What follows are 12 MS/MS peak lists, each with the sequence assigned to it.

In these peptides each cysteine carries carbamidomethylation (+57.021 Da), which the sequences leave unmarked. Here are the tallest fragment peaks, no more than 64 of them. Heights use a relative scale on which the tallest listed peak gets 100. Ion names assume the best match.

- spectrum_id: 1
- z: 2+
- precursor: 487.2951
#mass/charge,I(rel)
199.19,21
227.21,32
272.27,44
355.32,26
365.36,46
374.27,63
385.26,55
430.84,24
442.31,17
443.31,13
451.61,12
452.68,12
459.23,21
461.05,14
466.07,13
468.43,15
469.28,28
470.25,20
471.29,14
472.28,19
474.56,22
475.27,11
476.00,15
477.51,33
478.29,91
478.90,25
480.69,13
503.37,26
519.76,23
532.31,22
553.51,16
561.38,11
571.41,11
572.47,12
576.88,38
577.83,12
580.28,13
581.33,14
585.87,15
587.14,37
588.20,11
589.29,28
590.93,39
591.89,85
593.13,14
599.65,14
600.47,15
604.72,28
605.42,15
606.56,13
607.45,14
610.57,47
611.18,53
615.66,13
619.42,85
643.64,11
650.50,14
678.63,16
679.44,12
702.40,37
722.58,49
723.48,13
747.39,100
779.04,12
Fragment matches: 272.27 (y2), 385.26 (y3), 532.31 (y4), 619.42 (y5), 747.39 (y6), 374.27 (y6^2), 430.84 (y7^2), 227.21 (b2), 355.32 (b3), 442.31 (b4), 589.29 (b5), 702.40 (b6), 199.19 (a2), 478.29 (p-18^2)
Suggested sequence: LLQSFLPR, 99%
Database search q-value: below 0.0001
Residues the ladder does not order: P7-R8

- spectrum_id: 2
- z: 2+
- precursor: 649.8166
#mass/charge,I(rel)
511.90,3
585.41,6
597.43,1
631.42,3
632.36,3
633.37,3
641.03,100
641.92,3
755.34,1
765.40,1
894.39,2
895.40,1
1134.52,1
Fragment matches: 894.39 (y7), 511.90 (y8^2), 585.41 (y9^2), 631.42 (b5-18), 1134.52 (b9-18), 641.03 (p-18^2), 895.40 (y7 isotope)
Suggested sequence: EFKEDQFLDK, 90%
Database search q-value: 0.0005
Residues the ladder does not order: E4-K10

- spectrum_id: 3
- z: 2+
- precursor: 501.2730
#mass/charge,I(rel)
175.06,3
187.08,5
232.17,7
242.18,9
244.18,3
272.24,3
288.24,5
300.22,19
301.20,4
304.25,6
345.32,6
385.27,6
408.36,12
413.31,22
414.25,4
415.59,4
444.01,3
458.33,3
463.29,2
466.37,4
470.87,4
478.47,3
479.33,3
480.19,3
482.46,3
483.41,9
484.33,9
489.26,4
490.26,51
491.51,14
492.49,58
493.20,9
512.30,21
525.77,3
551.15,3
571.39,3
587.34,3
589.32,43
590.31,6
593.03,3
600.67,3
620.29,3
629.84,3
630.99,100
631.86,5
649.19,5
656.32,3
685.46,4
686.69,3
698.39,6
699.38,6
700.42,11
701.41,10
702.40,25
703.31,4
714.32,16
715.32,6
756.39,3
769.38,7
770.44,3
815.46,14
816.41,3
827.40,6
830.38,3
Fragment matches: 175.06 (y1), 304.25 (y2), 490.26 (y3), 589.32 (y4), 702.40 (y5), 815.46 (y6), 408.36 (y6^2), 187.08 (b2), 300.22 (b3), 413.31 (b4), 512.30 (b5), 698.39 (b6), 827.40 (b7), 571.39 (y4-18), 272.24 (a3), 385.27 (a4), 484.33 (a5), 492.49 (p-18^2), 414.25 (b4 isotope), 590.31 (y4 isotope), 703.31 (y5 isotope), 816.41 (y6 isotope)
Suggested sequence: GELLVWER, 99%
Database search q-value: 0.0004
From protein: Calcium-binding mitochondrial carrier protein SCaMC-2 (CGI_10017741, K1QR48)
Residues: 278-285
Residues the ladder does not order: G1-E2

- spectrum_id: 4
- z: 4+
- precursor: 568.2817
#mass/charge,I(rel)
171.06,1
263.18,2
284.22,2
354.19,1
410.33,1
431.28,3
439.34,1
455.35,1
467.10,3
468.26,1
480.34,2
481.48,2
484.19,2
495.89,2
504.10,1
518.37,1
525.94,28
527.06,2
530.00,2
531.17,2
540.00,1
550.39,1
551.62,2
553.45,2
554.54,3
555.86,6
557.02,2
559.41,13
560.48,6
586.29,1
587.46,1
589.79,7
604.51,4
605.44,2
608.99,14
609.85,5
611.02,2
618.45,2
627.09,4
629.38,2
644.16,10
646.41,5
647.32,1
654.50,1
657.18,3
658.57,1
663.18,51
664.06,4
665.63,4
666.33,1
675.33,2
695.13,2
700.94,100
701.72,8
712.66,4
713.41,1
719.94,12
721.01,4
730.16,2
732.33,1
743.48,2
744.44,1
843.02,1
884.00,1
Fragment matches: 604.51 (y10^2), 589.79 (y15^3), 644.16 (y16^3), 663.18 (y17^3), 700.94 (y18^3)
Suggested sequence: GILGYTEDDVVSQDFRGDKR, 90%
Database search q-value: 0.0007
Residues the ladder does not order: G1-I2, T6-V10, V11-R20

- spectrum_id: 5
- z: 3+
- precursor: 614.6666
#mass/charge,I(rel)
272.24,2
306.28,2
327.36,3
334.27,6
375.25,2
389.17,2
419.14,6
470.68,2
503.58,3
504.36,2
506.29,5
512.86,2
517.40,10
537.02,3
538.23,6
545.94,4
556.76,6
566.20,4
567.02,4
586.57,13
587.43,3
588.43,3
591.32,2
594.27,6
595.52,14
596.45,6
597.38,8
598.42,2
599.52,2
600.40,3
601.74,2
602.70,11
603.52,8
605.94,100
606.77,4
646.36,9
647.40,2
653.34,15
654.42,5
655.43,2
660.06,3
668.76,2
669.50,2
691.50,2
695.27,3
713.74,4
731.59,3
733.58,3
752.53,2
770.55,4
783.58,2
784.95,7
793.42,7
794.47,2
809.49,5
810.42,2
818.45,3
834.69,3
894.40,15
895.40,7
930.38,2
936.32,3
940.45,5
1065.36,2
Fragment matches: 506.29 (y4), 653.34 (y5), 752.53 (y6), 809.49 (y7), 512.86 (y9^2), 818.45 (b7), 517.40 (b9^2), 595.52 (b11^2), 586.57 (b11-18^2), 654.42 (y5 isotope), 810.42 (y7 isotope)
Suggested sequence: LVHNQLLNTGVFETTR, 99%
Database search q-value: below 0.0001
Residues the ladder does not order: L1-L7, N8-T9, E13-R16

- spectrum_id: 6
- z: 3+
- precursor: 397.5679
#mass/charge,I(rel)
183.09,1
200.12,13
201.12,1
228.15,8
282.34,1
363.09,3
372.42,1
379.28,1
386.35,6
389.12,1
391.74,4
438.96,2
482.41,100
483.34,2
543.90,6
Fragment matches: 438.96 (y7^2), 482.41 (y8^2), 228.15 (b2), 200.12 (a2), 386.35 (a4), 391.74 (p-18^3)
Suggested sequence: NISVVDIFKR, 90%
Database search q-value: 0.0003
Residues the ladder does not order: N1-I2, V4-R10

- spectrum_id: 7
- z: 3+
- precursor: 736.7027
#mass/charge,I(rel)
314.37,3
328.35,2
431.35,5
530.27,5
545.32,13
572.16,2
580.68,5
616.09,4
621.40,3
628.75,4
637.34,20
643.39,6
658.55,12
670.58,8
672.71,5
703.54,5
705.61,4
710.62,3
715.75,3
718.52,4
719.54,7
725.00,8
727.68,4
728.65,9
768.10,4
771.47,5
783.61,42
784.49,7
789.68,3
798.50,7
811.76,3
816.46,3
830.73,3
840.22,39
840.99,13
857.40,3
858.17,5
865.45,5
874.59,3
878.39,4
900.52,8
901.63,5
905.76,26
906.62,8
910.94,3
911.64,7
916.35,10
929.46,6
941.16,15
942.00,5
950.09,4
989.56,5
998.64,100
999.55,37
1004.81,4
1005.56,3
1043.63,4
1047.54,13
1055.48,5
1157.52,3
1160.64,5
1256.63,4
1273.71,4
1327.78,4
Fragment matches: 783.61 (y13^2), 840.22 (y14^2), 941.16 (y16^2), 998.64 (y17^2), 328.35 (b3), 643.39 (b6), 771.47 (b13^2), 905.76 (y15^2 or b16^2)
Suggested sequence: VLDAMLPYFVTQYGNPHSR, 90%
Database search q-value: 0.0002
Residues the ladder does not order: V1-L2, A4-M5, P7-Y13, G14-R19

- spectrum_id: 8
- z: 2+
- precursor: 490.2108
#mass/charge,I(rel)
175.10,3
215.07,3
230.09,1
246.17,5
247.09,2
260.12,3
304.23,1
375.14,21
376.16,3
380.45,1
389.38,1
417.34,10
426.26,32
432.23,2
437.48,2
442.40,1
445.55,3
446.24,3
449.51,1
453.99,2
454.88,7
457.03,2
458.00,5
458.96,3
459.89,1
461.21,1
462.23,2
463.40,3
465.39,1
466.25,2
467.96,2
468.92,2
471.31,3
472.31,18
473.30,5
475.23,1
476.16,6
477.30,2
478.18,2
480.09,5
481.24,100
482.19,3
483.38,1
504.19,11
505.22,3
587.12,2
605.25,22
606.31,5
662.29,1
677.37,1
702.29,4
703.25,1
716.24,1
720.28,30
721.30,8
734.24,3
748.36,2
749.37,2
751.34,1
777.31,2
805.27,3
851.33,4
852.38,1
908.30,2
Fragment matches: 175.10 (y1), 246.17 (y2), 504.19 (y4), 720.28 (y6), 851.33 (y7), 426.26 (y7^2), 908.30 (y8), 260.12 (b3), 476.16 (b5), 734.24 (b7), 805.27 (b8), 702.29 (y6-18), 417.34 (y7-18^2), 375.14 (y3 or b4), 605.25 (y5 or b6), 481.24 (p-18^2), 477.30 (b5 isotope), 505.22 (y4 isotope), 721.30 (y6 isotope), 852.38 (y7 isotope)
Suggested sequence: AGMDTEEAR, 99%
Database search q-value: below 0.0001
Residues the ladder does not order: D4-T5

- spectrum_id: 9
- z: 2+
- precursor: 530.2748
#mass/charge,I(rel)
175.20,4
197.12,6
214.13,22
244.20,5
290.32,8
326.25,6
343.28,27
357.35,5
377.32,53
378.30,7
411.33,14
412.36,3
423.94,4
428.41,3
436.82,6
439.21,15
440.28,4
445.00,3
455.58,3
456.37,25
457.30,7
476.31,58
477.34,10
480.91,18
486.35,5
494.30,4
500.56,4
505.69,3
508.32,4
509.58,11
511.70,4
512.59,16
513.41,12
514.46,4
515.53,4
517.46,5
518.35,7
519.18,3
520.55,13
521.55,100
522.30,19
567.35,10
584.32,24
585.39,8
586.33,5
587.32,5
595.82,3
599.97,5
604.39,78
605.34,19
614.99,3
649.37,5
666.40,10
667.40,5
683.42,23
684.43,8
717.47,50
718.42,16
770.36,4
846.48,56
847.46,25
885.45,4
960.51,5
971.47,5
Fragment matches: 175.20 (y1), 290.32 (y2), 377.32 (y3), 476.31 (y4), 604.39 (y5), 717.47 (y6), 846.48 (y7), 423.94 (y7^2), 960.51 (y8), 480.91 (y8^2), 214.13 (b2), 343.28 (b3), 456.37 (b4), 584.32 (b5), 683.42 (b6), 770.36 (b7), 885.45 (b8), 587.32 (y5-17), 197.12 (b2-17), 326.25 (b3-17), 439.21 (b4-17), 567.35 (b5-17), 666.40 (b6-17), 521.55 (p-18^2), 378.30 (y3 isotope), 440.28 (b4-17 isotope), 457.30 (b4 isotope), 477.34 (y4 isotope), 585.39 (b5 isotope), 605.34 (y5 isotope), 667.40 (b6-17 isotope), 684.43 (b6 isotope), 718.42 (y6 isotope), 847.46 (y7 isotope)
Suggested sequence: VNELQVSDR, 99%
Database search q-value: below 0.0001
Residues the ladder does not order: none

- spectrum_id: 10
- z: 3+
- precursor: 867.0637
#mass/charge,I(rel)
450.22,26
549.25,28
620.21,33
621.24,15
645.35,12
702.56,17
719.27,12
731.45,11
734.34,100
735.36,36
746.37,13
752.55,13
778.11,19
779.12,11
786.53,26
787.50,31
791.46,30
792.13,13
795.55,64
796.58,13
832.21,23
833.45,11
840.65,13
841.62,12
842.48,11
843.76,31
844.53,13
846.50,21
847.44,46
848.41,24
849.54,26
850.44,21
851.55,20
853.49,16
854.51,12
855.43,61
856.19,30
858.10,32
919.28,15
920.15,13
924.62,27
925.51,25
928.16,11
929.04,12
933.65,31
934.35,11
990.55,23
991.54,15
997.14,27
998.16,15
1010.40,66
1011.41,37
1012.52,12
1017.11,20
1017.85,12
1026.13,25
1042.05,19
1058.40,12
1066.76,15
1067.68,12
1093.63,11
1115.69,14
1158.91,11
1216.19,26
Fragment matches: 450.22 (y3), 549.25 (y4), 620.21 (y5), 734.34 (y6), 847.44 (y7), 1010.40 (y8), 1042.05 (y17^2), 1115.69 (y18^2), 1216.19 (y20^2), 843.76 (y21^3), 645.35 (b11^2), 702.56 (b12^2), 795.55 (b14^2), 933.65 (b16^2), 990.55 (b17^2), 1026.13 (b18^2), 924.62 (b16-18^2), 1017.11 (b18-18^2), 853.49 (a8), 786.53 (y13^2 or b14-18^2), 621.24 (y5 isotope), 735.36 (y6 isotope), 848.41 (y7 isotope), 1011.41 (y8 isotope)
Suggested sequence: APNSFNLHFFNNGEYINAVCDR, 99%
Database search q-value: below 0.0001
Residues the ladder does not order: N3-S4, N6-N11, G13-E14, C20-R22

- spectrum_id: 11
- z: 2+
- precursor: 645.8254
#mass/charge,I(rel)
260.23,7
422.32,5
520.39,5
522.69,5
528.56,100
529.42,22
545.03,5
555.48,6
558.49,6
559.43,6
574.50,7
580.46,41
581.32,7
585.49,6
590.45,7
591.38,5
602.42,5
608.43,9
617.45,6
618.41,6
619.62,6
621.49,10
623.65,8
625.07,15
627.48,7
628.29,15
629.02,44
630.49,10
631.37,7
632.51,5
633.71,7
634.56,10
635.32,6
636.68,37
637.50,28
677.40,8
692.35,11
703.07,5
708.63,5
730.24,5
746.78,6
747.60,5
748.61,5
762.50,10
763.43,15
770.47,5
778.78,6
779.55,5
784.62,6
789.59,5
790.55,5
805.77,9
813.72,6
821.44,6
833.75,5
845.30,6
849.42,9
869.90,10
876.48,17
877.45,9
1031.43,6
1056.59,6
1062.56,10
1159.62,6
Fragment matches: 260.23 (y2), 520.39 (y4), 763.43 (y6), 876.48 (y7), 1062.56 (y9), 1159.62 (y10), 580.46 (y10^2), 528.56 (b5), 1031.43 (b9), 636.68 (p-18^2), 529.42 (b5 isotope), 877.45 (y7 isotope)
Suggested sequence: MPSVLNEMEIK, 99%
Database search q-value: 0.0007
Residues the ladder does not order: S3-V4, N6-E7, M8-E9, I10-K11

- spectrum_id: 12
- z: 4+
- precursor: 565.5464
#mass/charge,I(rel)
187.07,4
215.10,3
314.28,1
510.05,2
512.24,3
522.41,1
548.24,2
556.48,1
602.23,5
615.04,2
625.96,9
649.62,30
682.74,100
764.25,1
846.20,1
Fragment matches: 510.05 (y14^3), 602.23 (y16^3), 625.96 (y17^3), 649.62 (y18^3), 682.74 (y19^3), 215.10 (b2), 187.07 (a2)
Suggested sequence: DVVAALYGELGKPGFSELHEK, 90%
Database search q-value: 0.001
Residues the ladder does not order: D1-V2, L6-Y7, G8-K21

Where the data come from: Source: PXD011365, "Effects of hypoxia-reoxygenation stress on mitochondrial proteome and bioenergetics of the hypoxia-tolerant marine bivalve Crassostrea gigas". The sample derives from Magallana gigas. Peptides were generated by digestion with trypsin. Fragments were measured at unit resolution, so match them within 0.5 m/z.